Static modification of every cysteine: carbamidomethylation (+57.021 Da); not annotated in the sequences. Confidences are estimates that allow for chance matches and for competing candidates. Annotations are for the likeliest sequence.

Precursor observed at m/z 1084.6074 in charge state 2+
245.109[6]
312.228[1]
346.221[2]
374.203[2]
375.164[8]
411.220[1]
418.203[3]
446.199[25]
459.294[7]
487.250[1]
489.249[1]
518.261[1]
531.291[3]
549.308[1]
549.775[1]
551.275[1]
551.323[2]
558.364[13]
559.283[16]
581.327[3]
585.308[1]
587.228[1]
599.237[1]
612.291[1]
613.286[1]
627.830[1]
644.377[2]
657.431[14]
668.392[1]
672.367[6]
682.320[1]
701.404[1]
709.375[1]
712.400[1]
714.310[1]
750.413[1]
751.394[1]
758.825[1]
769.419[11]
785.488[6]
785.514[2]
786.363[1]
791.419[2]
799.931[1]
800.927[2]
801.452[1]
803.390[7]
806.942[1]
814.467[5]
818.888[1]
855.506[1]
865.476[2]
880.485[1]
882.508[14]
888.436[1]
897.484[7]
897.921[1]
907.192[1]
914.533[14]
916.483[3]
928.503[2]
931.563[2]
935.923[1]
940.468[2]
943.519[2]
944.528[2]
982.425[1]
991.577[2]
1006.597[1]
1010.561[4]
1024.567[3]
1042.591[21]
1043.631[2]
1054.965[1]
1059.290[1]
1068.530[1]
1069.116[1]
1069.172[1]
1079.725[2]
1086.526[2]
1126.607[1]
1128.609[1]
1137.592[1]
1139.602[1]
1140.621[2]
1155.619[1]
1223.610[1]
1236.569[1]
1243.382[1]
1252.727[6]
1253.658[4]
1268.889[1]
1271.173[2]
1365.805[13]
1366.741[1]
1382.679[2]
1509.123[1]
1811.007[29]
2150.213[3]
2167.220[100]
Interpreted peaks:
y_2+ +PE	245.109
y_7+	803.390
y_8+ +L	916.483
y_10+ +PI	1126.607
b_3+ +VLV	312.228
b_4+ +F	459.294
b_5+ +V	558.364
b_6+ +V	657.431
b_7+ +Q	785.488
b_8+ +E	914.533
b_9+ +Q	1042.591
b_11+ +PI	1252.727
b_12+ +L	1365.805
b_16+	1811.007
y_4-H2O+	411.220
y_7-NH3+	786.363
internal PYN	375.164
internal PYNA	446.199
internal PYNAI	559.283
Top candidate: VLVFVVQEQPILPYNAIPE, tentative, 50%; VLVFVVQEQPIIPYNAIPE, tentative, 50%
Mass alone cannot separate the I and L versions.
Precursor neutral mass: 2167.200 Da

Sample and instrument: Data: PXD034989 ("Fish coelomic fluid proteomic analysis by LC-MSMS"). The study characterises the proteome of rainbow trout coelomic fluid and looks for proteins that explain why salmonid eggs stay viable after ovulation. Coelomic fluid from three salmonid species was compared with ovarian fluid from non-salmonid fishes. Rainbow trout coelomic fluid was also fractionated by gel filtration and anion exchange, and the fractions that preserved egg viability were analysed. The sample was digested using trypsin. Source instrument: timsTOF Pro.